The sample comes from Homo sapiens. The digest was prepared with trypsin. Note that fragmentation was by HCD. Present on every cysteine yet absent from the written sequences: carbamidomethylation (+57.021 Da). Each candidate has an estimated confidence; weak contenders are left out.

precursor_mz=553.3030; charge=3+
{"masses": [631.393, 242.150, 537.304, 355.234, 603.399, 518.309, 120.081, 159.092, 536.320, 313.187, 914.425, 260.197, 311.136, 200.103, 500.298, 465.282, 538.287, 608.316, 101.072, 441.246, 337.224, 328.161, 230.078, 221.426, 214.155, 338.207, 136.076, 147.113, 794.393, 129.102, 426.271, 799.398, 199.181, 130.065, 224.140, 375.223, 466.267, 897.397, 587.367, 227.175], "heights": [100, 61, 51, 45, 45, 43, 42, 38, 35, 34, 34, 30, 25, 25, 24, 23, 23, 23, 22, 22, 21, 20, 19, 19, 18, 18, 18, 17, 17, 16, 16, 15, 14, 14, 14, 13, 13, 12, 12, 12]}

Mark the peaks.
147.113 = y1 | 260.197 = y2 | 375.223 = y3 | 538.287 = y4 | 799.398 = y6 | 914.425 = y7 | 518.309 = b4 | 631.393 = b5 | 129.102 = y1-18 | 897.397 = y7-17 | 500.298 = b4-18 | 603.399 = a5 | 120.081 = imm(F) | 136.076 = imm(Y)

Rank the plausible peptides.
RFITLIDNFYDLK - 0.99

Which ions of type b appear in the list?
b4 and b5.

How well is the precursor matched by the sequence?
Calculated m/z: 553.3031; error: -0.2 ppm.

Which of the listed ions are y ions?
y1, y2, y3, y4, y6 and y7.